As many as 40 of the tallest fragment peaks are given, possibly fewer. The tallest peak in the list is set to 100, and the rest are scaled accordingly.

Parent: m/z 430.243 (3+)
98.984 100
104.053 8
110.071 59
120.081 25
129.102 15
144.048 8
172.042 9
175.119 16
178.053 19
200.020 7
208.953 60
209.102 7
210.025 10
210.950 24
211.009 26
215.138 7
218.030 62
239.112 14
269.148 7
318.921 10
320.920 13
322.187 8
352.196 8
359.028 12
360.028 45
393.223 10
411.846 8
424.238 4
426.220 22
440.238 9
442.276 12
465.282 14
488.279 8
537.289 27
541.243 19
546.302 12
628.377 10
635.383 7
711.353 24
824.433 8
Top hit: HTLLLGLDHNR, probability 50%; or HTLLLGIDHNR, probability 50%
Measured neutral mass: 1287.707 Da
Fragment assignments (top candidate): 110.071 [imm(H)], 711.353 [y6], 426.220 [y3], 541.243 [y4], 175.119 [y1], 239.112 [b2], 465.282 [b4], 824.433 [y7], 352.196 [b3], 635.383 [b6], 424.238 [prec-H2O+++]

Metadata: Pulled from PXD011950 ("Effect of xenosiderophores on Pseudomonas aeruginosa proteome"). The sample was sourced from Pseudomonas aeruginosa PAO1. Sample conditions: strain: PAO1; material: cell lysate; medium: iron-starvation medium. The peptides result from digestion with trypsin. The mass spectrometer was Q Exactive.